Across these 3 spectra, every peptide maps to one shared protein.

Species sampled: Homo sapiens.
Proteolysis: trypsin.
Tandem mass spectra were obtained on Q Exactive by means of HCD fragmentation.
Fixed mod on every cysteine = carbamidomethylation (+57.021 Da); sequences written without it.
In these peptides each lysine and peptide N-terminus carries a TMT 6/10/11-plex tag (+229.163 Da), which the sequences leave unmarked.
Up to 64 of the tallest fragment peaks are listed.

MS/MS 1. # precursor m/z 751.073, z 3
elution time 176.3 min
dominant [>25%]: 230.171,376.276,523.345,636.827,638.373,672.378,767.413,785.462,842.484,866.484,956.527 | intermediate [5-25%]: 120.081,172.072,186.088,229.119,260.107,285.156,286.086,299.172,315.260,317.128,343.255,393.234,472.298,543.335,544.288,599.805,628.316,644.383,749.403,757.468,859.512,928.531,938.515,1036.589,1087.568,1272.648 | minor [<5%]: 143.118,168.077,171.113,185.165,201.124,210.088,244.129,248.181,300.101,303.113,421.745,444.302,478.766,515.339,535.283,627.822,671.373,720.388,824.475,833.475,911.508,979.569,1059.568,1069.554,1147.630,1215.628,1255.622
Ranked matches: {"LEAELGNMQGLVEDFK": 0.99}
Assigned peaks: 672.378 [b4]; 523.345 [y2]; 956.527 [b7]; 767.413 [y4]; 842.484 [b6]; 376.276 [y1]; 230.171 [cleaved tag]; 785.462 [b5]; 638.373 [y3]; 866.484 [y5]; 472.298 [b2]; 543.335 [b3]; 1036.589 [y7]; 1087.568 [b8]; 644.383 [a4]; 343.255 [b1]; 928.531 [a7]; 186.088 [internal-QG]; 1272.648 [b10]; 749.403 [y4-H2O]; 260.107 [internal-MQ]; 938.515 [b7-H2O]; 317.128 [internal-MQG]; 120.081 [F immonium]; 172.072 [internal-GN]; 285.156 [internal-LGN]; 299.172 [internal-QGL]; 315.260 [a1]; 757.468 [a5]; 229.119 [internal-VE]; 979.569 [y6]; 1215.628 [b9]; 201.124 [internal-VE-CO]; 1059.568 [a8]; 171.113 [internal-LG]; 515.339 [a3]; 1255.622 [b10-NH3]; 303.113 [internal-GNM]; 444.302 [a2]; 1147.630 [y8-NH3]; 1069.554 [b8-H2O]; 824.475 [b6-H2O]; 143.118 [internal-LG-CO]

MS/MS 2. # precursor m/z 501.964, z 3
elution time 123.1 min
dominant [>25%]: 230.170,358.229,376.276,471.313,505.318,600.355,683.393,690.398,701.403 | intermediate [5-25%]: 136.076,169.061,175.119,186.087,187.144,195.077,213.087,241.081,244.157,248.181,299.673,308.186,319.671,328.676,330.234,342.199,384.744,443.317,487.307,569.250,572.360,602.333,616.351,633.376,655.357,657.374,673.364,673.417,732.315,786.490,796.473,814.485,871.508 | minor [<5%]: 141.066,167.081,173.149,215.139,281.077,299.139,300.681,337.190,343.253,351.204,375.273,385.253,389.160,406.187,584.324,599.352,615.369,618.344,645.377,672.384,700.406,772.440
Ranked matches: {"QLETLGQEK": 0.99}
Assigned peaks: 600.355 [b3]; 376.276 [y1]; 701.403 [b4]; 505.318 [y2]; 358.229 [b1]; 471.313 [b2]; 683.393 [b4-H2O]; 690.398 [y4]; 230.170 [cleaved tag]; 308.186 [y3-H2O++]; 487.307 [y2-H2O]; 633.376 [y3]; 616.351 [y3-NH3]; 330.234 [a1]; 572.360 [a3]; 187.144 [internal-TL-CO]; 186.087 [internal-GQ]; 443.317 [a2]; 814.485 [b5]; 244.157 [y2-H2O++]; 871.508 [b6]; 796.473 [b5-H2O]; 786.490 [a5]; 672.384 [y4-H2O]; 215.139 [internal-TL]; 337.190 [y4-NH3++]; 615.369 [y3-H2O]

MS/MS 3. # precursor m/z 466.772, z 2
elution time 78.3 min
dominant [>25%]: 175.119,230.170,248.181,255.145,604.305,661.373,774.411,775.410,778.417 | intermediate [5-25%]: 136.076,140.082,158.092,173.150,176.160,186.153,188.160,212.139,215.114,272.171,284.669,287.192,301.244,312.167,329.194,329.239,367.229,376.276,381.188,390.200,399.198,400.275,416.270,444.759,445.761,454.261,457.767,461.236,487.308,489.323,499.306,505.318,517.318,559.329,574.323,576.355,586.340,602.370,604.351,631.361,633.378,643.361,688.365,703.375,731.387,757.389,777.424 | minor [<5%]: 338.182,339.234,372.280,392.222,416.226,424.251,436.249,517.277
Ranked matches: {"VSTSGPR": 0.99}
Assigned peaks: 230.170 [cleaved tag]; 661.373 [b5]; 175.119 [y1]; 255.145 [y2-NH3]; 604.305 [y6]; 329.239 [b1]; 158.092 [y1-NH3]; 604.351 [b4]; 312.167 [y3-NH3]; 517.318 [b3]; 416.270 [b2]; 301.244 [a1]; 586.340 [b4-H2O]; 643.361 [b5-H2O]; 489.323 [a3]; 272.171 [y2]; 399.198 [y4-NH3]; 576.355 [a4]; 457.767 [parent-H2O++]; 633.378 [a5]; 499.306 [b3-H2O]; 329.194 [y3]; 517.277 [y5]; 416.226 [y4]

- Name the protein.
  Keratin, type II cytoskeletal 8 (KRT8, P05787).

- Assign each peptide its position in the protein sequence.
  VSTSGPR (12-18), QLETLGQEK (150-158), LEAELGNMQGLVEDFK (161-176).

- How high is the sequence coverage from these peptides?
  Residues covered: 32; residues in the protein: 483; coverage: 7%.